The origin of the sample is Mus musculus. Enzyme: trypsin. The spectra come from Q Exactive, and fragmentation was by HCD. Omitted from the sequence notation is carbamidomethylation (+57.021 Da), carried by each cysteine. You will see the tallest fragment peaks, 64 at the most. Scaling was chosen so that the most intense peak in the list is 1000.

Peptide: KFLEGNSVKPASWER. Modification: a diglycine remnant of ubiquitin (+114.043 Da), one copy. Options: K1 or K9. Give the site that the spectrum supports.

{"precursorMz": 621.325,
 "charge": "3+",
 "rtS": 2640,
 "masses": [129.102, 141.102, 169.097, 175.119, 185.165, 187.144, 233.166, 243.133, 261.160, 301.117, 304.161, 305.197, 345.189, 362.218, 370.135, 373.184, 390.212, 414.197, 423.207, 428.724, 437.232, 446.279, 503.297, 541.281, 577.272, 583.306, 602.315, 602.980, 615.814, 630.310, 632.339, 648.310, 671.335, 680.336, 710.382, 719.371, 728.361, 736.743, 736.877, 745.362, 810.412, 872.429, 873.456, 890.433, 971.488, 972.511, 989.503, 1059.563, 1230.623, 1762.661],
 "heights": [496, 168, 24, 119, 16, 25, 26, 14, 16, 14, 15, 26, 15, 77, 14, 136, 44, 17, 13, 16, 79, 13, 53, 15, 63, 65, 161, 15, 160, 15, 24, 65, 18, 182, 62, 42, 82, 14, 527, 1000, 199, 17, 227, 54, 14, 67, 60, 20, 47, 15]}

The peptide is K(+114.04)FLEGNSVKPASWER, with the modification on K1. The modification must be on K1, not on K9, to fit y13^2 at 736.877, y14^2 at 810.412 and y7 at 873.456.

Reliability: confident
Assigned peaks:
175.12	y1
304.16	y2
577.27	y4
648.31	y5
745.36	y6
373.18	y6^2
873.46	y7
437.23	y7^2
1059.56	y9
1230.62	y11
615.81	y11^2
680.34	y12^2
736.88	y13^2
810.41	y14^2
390.21	b2
503.30	b3
632.34	b4
890.43	b7
989.50	b8
671.34	y12-18^2
728.36	y13-17^2
872.43	b7-18
971.49	b8-18
362.22	a2
141.10	internal-PA-28
169.10	internal-PA
233.17	internal-FL-28
243.13	internal-LE
261.16	internal-FL
414.20	internal-LEGN